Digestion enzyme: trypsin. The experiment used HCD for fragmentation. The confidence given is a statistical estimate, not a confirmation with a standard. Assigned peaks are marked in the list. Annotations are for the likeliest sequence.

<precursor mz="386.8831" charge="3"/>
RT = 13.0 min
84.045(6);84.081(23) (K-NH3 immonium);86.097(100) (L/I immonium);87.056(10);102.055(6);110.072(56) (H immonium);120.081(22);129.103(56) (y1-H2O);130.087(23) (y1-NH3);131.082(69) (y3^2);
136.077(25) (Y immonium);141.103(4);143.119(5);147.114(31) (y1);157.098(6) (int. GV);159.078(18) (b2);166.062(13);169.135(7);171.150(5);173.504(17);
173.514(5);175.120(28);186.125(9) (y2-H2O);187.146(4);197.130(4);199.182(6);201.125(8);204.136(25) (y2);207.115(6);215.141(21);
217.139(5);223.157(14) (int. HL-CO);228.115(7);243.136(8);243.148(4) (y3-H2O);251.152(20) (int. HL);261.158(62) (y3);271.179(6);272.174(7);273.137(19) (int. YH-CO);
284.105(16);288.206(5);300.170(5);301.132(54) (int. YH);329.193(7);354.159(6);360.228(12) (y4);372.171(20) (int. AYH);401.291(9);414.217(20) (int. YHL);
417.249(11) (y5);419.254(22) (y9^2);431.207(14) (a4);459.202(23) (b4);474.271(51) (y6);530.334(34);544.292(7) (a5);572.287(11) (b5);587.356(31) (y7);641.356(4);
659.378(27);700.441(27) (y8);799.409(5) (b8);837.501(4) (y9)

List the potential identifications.
SAYHLIGGVGGK
Confidence: secure, 99%

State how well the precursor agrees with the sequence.
The calculated m/z equals 386.8804; accordingly, the error equals +7.0 ppm.